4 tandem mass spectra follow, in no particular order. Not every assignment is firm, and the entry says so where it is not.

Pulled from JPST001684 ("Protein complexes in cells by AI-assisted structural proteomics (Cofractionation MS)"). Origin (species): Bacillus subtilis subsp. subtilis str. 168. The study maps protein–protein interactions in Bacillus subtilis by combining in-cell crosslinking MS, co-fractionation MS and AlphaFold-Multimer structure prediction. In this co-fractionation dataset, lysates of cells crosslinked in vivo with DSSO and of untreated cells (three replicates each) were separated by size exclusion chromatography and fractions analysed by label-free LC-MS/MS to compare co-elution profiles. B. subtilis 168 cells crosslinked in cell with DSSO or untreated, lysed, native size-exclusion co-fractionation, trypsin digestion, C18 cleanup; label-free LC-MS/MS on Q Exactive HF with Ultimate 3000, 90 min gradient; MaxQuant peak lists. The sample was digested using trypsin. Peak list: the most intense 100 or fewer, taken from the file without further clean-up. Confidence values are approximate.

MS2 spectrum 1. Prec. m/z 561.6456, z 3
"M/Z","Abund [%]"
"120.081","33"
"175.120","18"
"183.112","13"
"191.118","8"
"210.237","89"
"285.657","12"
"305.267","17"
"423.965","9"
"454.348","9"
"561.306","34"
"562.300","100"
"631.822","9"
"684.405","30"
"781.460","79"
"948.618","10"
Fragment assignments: 175.120 y1 +R | 684.405 y6 | 781.460 y7 +P | 120.081 immonium F
First choice: QLFAQVTNPPIDAIR - 0.60

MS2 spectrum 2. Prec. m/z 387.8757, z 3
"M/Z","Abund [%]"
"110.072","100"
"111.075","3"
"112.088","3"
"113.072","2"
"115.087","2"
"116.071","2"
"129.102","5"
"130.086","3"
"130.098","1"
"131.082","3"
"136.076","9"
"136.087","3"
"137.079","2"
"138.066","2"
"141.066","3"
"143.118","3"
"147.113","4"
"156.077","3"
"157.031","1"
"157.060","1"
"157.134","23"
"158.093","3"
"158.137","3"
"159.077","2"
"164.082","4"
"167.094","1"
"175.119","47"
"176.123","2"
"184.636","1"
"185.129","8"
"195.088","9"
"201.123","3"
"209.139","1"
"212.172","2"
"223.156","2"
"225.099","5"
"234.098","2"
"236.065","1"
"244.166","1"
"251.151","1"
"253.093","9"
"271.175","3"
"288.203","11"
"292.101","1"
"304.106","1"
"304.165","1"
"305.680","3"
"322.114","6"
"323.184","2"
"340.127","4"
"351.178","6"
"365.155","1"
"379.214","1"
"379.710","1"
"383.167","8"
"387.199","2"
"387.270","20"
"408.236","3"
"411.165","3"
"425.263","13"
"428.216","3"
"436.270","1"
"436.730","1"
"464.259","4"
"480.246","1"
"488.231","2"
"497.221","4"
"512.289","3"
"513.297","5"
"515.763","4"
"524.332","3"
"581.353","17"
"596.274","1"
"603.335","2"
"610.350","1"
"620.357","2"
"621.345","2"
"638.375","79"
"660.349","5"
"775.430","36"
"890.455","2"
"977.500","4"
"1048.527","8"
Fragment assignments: 147.113 y1 +K | 131.082 y3^2 +GG | 775.430 y8 | 890.455 y9 +D | 977.500 y10 +S | 185.129 b2 +AL | 129.102 y1-H2O | 130.086 y1-NH3 | 379.214 y8-H2O^2 | 379.710 y8-NH3^2 | 436.730 y9-H2O^2 | 480.246 y10-H2O^2 | 157.134 a2 | 244.166 a3 | 158.137 a2 isotope
First choice: ALSDLSEKGGGK - 0.85
Modifications: none
Order not fixed by the main ion series: A1-L2, L5-G9

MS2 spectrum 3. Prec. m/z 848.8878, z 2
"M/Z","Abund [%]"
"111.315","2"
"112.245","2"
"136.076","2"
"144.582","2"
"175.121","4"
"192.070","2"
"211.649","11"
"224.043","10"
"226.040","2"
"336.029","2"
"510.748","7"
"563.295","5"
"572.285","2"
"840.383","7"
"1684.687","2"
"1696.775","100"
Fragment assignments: 175.121 y1 +R | 563.295 y4 +TWT | 510.748 y8^2 | 840.383 p-NH3^2 | 1696.775 p | 136.076 immonium Y
First choice: NGQVYDADRDTWTR - 0.60

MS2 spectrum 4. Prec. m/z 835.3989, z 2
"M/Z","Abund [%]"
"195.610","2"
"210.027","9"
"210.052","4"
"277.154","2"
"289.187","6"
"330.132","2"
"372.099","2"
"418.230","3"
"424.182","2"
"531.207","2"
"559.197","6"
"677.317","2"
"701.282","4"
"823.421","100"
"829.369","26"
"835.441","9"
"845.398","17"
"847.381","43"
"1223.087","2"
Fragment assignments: 823.421 y6 | 847.381 b7 | 829.369 b7-H2O | 277.154 internal IY
First choice: (pyro)-QIMQDFTRDEIYK - 0.25